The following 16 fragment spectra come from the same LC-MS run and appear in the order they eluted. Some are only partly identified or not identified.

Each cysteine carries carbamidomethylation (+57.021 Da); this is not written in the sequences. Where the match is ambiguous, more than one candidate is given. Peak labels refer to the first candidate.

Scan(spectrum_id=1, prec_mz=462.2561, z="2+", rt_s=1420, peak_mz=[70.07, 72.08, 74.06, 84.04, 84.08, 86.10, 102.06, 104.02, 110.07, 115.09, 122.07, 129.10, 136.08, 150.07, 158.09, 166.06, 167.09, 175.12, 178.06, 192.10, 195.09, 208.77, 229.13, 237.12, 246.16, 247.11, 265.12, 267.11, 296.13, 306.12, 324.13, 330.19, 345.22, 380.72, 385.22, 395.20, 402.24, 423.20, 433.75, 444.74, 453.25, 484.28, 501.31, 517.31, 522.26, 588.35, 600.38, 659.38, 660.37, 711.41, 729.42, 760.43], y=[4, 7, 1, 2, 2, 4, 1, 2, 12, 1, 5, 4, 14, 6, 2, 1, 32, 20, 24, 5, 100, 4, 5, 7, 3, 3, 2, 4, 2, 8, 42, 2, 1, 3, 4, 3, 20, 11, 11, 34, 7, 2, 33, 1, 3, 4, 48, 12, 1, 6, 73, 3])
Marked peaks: y1 +R at 175.12 | y2 +A at 246.16 | y3 +V at 345.22 | y4 +G at 402.24 | y5 +V at 501.31 | y6 +V at 600.38 | y7 +E at 729.42 | y8^2 +H at 433.75 | b2 +GH at 195.09 | b3 +E at 324.13 | b4 +V at 423.20 | b5 +V at 522.26 | y1-17 at 158.09 | y2-17 at 229.13 | y4-17 at 385.22 | y5-17 at 484.28 | y7-18 at 711.41 | b3-18 at 306.12 | a2 at 167.09 | a3 at 296.13 | a4 at 395.20 | precursor-18^2 at 453.25 | int(HE) at 267.11 | imm(V) at 72.08 | imm(E-18) at 84.04 | imm(E) at 102.06 | imm(H) at 110.07
Top candidate: GHEVVGVAR
Confidence: 99%

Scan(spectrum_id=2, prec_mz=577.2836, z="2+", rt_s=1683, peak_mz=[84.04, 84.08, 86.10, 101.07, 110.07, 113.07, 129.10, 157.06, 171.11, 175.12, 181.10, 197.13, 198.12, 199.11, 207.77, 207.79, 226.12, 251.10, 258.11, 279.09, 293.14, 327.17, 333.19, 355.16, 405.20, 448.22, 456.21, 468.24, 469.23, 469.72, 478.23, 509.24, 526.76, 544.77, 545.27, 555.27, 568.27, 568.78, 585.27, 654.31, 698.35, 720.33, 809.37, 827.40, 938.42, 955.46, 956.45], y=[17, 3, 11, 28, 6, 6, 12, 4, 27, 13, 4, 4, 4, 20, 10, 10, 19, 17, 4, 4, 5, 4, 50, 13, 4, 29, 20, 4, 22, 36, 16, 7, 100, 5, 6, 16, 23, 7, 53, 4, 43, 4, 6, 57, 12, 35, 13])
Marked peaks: y1 +R at 175.12 | y3 +TG at 333.19 | y4 +D at 448.22 | y5 +H at 585.27 | y5^2 at 293.14 | y6 +L at 698.35 | y7 +E at 827.40 | y8 +Q at 955.46 | y8^2 at 478.23 | y9^2 +P at 526.76 | b2 +TP at 199.11 | b3 +Q at 327.17 | b4 +E at 456.21 | y7-18^2 at 405.20 | y8-18^2 at 469.23 | y8-17^2 at 469.72 | b2-18 at 181.10 | a2 at 171.11 | precursor-17^2 at 568.78 | int(PQ-28) at 198.12 | int(PQ) at 226.12 | int(QE) at 258.11 | int(PQE) at 355.16 | int(PQELHD) at 720.33 | imm(E-18) at 84.04 | imm(L/I) at 86.10 | imm(Q) at 101.07 | imm(H) at 110.07
Top candidate: TPQELHDTGR
Confidence: 99%

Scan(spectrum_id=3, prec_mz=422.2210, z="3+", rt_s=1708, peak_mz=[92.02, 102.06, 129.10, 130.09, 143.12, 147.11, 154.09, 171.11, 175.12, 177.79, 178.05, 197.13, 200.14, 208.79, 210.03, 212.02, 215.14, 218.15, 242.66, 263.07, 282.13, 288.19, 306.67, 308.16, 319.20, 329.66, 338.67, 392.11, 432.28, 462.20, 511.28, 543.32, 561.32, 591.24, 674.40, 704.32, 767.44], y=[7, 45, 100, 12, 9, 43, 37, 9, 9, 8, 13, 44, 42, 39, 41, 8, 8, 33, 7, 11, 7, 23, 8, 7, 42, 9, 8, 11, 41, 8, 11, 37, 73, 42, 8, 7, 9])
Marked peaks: y1 +K at 147.11 | y2 +A at 218.15 | y3 +T at 319.20 | y4 +L at 432.28 | y5 +E at 561.32 | b2 +AK at 200.14 | b4 +DM[Oxidation] at 462.20 | b5 +E at 591.24 | b6 +L at 704.32 | y1-18 at 129.10 | y1-17 at 130.09 | y5-18 at 543.32 | int(LT-18) at 197.13 | int(LT) at 215.14 | int(DM[Oxidation]) at 263.07 | int(DM[Oxidation]E) at 392.11 | imm(E) at 102.06
Top candidate: AKDM[Oxidation]ELELTAK
Confidence: 99%

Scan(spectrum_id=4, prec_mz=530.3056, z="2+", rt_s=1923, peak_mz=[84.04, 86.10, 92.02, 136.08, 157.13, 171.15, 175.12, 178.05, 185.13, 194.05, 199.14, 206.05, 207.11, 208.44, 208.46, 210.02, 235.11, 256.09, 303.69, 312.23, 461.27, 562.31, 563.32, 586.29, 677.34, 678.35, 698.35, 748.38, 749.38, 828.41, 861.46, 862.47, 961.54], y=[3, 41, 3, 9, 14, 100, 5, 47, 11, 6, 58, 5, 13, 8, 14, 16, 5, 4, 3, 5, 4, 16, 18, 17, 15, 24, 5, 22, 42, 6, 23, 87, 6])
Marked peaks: y5 at 461.27 | y6 +T at 562.31 | y7 +D at 677.34 | y8 +A at 748.38 | y9 +L at 861.46 | b2 +VV at 199.14 | b3 +L at 312.23 | a2 at 171.15 | int(LA-28) at 157.13 | int(LA) at 185.13 | imm(L/I) at 86.10
Top candidate: VVLADTGSGIK
Confidence: 99%

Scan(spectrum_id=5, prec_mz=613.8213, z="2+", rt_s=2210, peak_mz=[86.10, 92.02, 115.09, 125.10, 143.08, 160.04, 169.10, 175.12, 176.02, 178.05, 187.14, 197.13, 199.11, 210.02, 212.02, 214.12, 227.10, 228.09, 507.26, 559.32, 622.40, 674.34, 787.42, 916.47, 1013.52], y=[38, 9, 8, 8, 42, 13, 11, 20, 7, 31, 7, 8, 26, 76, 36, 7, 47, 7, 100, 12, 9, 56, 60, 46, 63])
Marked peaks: y1 +R at 175.12 | y5 at 559.32 | y6 +D at 674.34 | y7 +I at 787.42 | y8 +E at 916.47 | y9 +P at 1013.52 | y9^2 at 507.26 | b2 +AA at 143.08 | b3 +A at 214.12 | a2 at 115.09 | int(AP) at 169.10 | int(PE-28) at 199.11 | int(PE) at 227.10 | imm(L/I) at 86.10
Top candidate: AAAPEIDAELAR
Confidence: 99%

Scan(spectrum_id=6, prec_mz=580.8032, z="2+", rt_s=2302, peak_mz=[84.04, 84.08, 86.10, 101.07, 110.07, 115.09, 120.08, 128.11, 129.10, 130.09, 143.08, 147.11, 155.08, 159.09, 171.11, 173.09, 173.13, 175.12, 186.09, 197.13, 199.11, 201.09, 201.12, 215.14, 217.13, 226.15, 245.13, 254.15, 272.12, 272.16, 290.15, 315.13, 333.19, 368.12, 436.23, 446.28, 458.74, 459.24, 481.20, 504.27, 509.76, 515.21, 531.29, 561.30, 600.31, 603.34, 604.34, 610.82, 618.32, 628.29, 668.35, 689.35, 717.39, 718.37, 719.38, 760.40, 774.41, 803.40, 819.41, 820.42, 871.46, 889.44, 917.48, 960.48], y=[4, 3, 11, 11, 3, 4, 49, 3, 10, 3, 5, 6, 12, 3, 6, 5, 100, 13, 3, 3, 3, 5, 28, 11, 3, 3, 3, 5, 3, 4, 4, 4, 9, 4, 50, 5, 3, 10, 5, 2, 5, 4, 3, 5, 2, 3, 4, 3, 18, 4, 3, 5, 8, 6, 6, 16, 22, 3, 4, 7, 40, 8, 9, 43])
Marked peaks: y1 +K at 147.11 | y2 +W at 333.19 | y3 +L at 446.28 | y4 +D at 561.30 | y5 +Q at 689.35 | y6 +A at 760.40 | y7 +E at 889.44 | y8 +A at 960.48 | b2 +TV at 201.12 | b3 +A at 272.16 | y1-18 at 129.10 | y1-17 at 130.09 | b3-18 at 254.15 | a2 at 173.13 | int(AEA) at 272.12 | int(AQD) at 315.13 | imm(E-18) at 84.04 | imm(K-17) at 84.08 | imm(L/I) at 86.10 | imm(Q) at 101.07 | imm(W) at 159.09
Top candidate: TVAEAQDLWK
Confidence: 99%

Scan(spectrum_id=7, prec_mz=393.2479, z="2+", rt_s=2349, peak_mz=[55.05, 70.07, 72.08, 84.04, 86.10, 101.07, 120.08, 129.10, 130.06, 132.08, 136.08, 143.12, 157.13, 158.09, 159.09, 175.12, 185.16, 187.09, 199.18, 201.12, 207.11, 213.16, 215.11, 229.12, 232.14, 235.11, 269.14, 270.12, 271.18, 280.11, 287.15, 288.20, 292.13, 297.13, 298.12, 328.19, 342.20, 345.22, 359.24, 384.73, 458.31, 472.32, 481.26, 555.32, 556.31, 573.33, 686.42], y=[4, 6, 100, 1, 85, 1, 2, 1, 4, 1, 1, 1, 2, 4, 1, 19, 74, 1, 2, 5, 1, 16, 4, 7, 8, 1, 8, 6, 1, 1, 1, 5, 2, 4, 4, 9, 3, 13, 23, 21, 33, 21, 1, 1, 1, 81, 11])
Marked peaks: y1 +R at 175.12 | y2 +G at 232.14 | y3 +I at 345.22 | y4 +L at 458.31 | y5 +D at 573.33 | y6 +L at 686.42 | b2 +VL at 213.16 | b3 +D at 328.19 | y1-17 at 158.09 | y2-17 at 215.11 | y5-18 at 555.32 | y5-17 at 556.31 | a2 at 185.16 | int(LD-28) at 201.12 | int(LD) at 229.12 | int(LDL) at 342.20 | imm(V) at 72.08 | imm(L/I) at 86.10
Top candidate: VLDLIGR
Confidence: 95%

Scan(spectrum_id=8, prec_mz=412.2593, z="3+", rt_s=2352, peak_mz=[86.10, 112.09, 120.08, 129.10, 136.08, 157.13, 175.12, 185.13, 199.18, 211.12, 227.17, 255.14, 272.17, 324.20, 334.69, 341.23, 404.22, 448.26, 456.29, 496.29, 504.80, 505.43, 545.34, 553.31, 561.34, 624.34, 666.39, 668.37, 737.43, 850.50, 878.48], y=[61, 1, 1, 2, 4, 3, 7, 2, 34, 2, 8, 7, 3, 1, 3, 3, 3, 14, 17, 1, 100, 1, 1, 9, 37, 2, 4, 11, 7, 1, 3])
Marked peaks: y1 +R at 175.12 | y2 +P at 272.17 | y4 +AL at 456.29 | y6 +PD at 668.37 | y6^2 at 334.69 | y8^2 +AR at 448.26 | y9^2 +L at 504.80 | y10^2 +L at 561.34 | b2 +LL at 227.17 | b8 at 850.50 | y2-17 at 255.14 | y5-18 at 553.31 | y7-17^2 at 404.22 | y8-17 at 878.48 | y9-17^2 at 496.29 | a2 at 199.18 | int(LA-28) at 157.13 | int(LA) at 185.13 | int(LAR) at 341.23 | imm(L/I) at 86.10 | imm(R-17) at 112.09
Top candidate: LLLARPDALPR
Confidence: 99%

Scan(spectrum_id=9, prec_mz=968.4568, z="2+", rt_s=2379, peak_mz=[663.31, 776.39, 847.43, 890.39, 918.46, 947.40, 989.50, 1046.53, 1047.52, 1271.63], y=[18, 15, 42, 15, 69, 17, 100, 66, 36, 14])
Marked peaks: y9 at 890.39 | y10 +G at 947.40 | b5 at 663.31 | b6 +I at 776.39 | b7 +A at 847.43 | b8 +A at 918.46 | b9 +A at 989.50 | b10 +G at 1046.53 | b12 +PQ at 1271.63
Top candidate: YRLDDIAAAGPQTSESGNA
Confidence: 90%

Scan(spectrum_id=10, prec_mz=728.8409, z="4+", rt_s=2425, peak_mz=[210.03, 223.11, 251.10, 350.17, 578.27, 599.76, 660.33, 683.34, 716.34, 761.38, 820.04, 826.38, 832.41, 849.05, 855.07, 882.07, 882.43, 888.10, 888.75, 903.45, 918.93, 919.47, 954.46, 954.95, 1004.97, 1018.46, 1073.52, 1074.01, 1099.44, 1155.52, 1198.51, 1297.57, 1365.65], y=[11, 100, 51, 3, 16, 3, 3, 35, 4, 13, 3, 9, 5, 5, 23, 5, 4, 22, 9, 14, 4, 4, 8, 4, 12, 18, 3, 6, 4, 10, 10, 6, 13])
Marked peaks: y6 at 660.33 | y7 +T at 761.38 | y8 +A at 832.41 | y9 +A at 903.45 | y10 +D at 1018.46 | y11 +H at 1155.52 | y11^2 at 578.27 | y13 +PL at 1365.65 | y13^2 at 683.34 | y18^2 at 918.93 | y19^2 +A at 954.46 | y20^2 +T at 1004.97 | y21^2 +H at 1073.52 | y25^3 at 855.07 | y26^3 +V at 888.10 | b2 +SY at 251.10 | b3 +V at 350.17 | a2 at 223.11
Top candidate: SYVSGSWHTAADEGVPLHDAATGEEVAR
Confidence: 90%

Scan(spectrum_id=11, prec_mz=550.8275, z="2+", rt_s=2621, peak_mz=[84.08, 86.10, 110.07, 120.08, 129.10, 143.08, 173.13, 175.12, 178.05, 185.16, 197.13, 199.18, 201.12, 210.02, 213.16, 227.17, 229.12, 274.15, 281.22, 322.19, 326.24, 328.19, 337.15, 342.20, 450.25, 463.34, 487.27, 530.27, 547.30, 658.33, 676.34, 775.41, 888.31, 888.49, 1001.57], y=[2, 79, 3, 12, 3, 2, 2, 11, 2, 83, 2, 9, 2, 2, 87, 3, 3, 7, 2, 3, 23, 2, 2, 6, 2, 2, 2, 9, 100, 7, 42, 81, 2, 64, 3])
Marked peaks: y1 +R at 175.12 | y2 +F at 322.19 | y4 +GA at 450.25 | y5 +P at 547.30 | y5^2 at 274.15 | y6 +E at 676.34 | y7 +V at 775.41 | y8 +I at 888.49 | b2 +VL at 213.16 | b3 +I at 326.24 | y5-17 at 530.27 | y6-18 at 658.33 | a2 at 185.16 | int(LI-28) at 199.18 | int(VE-28) at 201.12 | int(LI) at 227.17 | int(VE) at 229.12 | int(IVE) at 342.20 | imm(L/I) at 86.10 | imm(F) at 120.08
Top candidate: VLIVEPGAFR
Confidence: 99%

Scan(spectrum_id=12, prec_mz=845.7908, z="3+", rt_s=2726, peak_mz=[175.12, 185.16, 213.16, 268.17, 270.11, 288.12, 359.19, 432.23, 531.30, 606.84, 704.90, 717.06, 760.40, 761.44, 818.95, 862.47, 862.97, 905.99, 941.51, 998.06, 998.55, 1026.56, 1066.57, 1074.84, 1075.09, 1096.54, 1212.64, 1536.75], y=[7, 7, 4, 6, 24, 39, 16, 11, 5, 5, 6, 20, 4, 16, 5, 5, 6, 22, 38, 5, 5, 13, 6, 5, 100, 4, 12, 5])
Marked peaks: y1 +R at 175.12 | y13^2 at 704.90 | y14^2 +I at 761.44 | y15^2 +D at 818.95 | y16^2 +S at 862.47 | y17^2 +S at 905.99 | y18^2 +A at 941.51 | y19^2 +I at 998.06 | y20^2 +G at 1026.56 | y21^2 +P at 1075.09 | b3 +ATD at 288.12 | y21-17^2 at 1066.57 | b3-18 at 270.11 | int(IASS) at 359.19 | y16^2 iso1 at 862.97
Top candidate: ATDVPGIASSDIGIINSSPRPALQR
Confidence: 90%

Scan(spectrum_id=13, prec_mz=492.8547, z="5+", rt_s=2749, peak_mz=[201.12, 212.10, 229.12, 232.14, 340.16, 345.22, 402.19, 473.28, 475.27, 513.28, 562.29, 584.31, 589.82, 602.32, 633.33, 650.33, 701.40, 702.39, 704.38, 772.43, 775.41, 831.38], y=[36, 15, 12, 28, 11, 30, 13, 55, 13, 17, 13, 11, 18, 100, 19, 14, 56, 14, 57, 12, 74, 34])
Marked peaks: y5 at 513.28 | y6 +H at 650.33 | y9^2 +SVL at 475.27 | b6 at 831.38 | y2-17 at 201.12
Top candidate: TNKDWWPNQLDLSVLHAHSAK
Confidence: 60%
Other contenders: another sequence or form [40%]

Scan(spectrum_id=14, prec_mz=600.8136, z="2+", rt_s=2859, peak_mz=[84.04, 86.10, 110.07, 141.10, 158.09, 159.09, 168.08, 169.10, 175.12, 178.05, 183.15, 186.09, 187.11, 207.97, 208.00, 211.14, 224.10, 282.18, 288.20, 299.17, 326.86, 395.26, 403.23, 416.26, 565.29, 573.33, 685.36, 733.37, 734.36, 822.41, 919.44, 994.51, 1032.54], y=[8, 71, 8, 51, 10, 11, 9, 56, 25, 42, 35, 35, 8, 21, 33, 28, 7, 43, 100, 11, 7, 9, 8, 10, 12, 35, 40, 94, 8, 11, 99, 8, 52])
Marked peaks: y1 +R at 175.12 | y2 +L at 288.20 | y3 +D at 403.23 | y5 +AV at 573.33 | y6 +C at 733.37 | y7 +W at 919.44 | y9^2 +PL at 565.29 | b2 +AP at 169.10 | b3 +L at 282.18 | y1-17 at 158.09 | a2 at 141.10 | int(PL-28) at 183.15 | int(PL) at 211.14 | imm(L/I) at 86.10 | imm(W) at 159.09
Top candidate: APLWCAVDLR
Confidence: 99%

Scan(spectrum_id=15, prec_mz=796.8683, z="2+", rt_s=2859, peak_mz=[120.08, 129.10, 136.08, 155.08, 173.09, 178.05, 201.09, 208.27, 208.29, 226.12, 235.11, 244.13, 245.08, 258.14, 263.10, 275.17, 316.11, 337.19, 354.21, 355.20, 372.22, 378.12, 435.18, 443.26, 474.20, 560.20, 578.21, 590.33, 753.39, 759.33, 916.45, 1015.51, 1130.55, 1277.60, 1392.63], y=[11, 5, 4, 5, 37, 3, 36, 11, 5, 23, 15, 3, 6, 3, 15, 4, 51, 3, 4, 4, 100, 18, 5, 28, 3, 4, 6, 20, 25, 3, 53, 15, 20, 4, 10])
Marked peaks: y2 +QK at 275.17 | y3 +P at 372.22 | y4 +A at 443.26 | y5 +F at 590.33 | y6 +Y at 753.39 | y7 +Y at 916.45 | y8 +V at 1015.51 | y9 +D at 1130.55 | y10 +F at 1277.60 | y11 +D at 1392.63 | b2 +AE at 201.09 | b3 +D at 316.11 | b5 +FD at 578.21 | y1-18 at 129.10 | y2-17 at 258.14 | y3-18 at 354.21 | y3-17 at 355.20 | b5-18 at 560.20 | a2 at 173.09 | int(PQ) at 226.12 | int(DF-28) at 235.11 | int(ED) at 245.08 | int(DF) at 263.10 | int(YYF) at 474.20 | imm(F) at 120.08 | imm(Y) at 136.08
Top candidate: AEDFDVYYFAPQK
Confidence: 99%

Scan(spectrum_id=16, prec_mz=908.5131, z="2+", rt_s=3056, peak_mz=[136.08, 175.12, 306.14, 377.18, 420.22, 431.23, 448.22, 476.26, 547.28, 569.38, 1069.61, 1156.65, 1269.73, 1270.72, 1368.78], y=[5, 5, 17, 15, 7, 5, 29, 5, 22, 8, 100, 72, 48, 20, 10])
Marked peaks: y1 +R at 175.12 | y5 at 569.38 | y10 at 1069.61 | y11 +S at 1156.65 | y12 +L at 1269.73 | y13 +V at 1368.78 | b3 +AAY at 306.14 | b4 +A at 377.18 | b5 +A at 448.22 | b6 +V at 547.28 | a5 at 420.22 | imm(Y) at 136.08
Top candidate: AAYAAVLSPFAGQPVVVR
Confidence: 90%

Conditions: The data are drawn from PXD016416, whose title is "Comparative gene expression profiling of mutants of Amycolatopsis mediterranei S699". Sampled organism(s): Amycolatopsis mediterranei S699. Experimental condition: material: cells. Peptides were generated by digestion with trypsin. Data were collected on Q Exactive.